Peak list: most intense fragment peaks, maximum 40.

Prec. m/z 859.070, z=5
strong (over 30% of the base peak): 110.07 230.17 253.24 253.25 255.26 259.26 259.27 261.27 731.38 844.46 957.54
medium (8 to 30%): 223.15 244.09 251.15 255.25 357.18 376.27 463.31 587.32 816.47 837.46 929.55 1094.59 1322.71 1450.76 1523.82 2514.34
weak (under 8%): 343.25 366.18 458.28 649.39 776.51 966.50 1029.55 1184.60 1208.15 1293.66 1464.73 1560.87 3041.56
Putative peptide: (+229.16)-LDESGILHLDQVEVVFEK(+229.16)EEAK(+229.16)EESTWSK(+229.16), very strong, 99%
Mods: a TMT 6/10/11-plex tag on the N-terminus, a TMT 6/10/11-plex tag on K18, a TMT 6/10/11-plex tag on K22 and a TMT 6/10/11-plex tag on K29; Chemical formula: C181[13C]16H312N40[15N]4O61; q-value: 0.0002; From protein: Hypoxia up-regulated protein 1 (MGAL_10B092176A, A0A8B6D4X4); Protein positions: 537-565; Protein's organism: Mytilus galloprovincialis; Order not shown by the fragments: S4-G5, L9-D10, V12-V14, F16-E20, A21-E23, S25-T26
Marked peaks:
957.54	b7
844.46	b6
731.38	b5
110.07	Imm-H
230.17	tag ion
816.47	a6
1094.59	b8
1322.71	b10
251.15	internal LH
223.15	y2-H2O 2+
463.31	y2
2514.34	y15
1523.82	y9
357.18	internal LDQ
376.27	y1
837.46	y5
1450.76	b11
244.09	internal DQ
587.32	b3
929.55	a7
458.28	b2
1208.15	y14 2+
649.39	y3
343.25	b1
366.18	internal HLD
966.50	y6

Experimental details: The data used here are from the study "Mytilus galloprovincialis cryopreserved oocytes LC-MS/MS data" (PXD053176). Sample: Mytilus galloprovincialis. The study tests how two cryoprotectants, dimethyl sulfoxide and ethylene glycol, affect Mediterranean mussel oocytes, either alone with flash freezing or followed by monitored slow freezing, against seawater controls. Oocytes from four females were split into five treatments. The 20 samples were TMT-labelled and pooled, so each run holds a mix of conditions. Experimental condition: material: oocytes; multiplexed conditions: seawater control, DMSO 1.5 M, ethylene glycol 1.5 M, each cryoprotectant with flash freezing or monitored slow freezing; fraction: 5. Protein digestion was performed with trypsin. The instrument was LTQ Orbitrap Elite.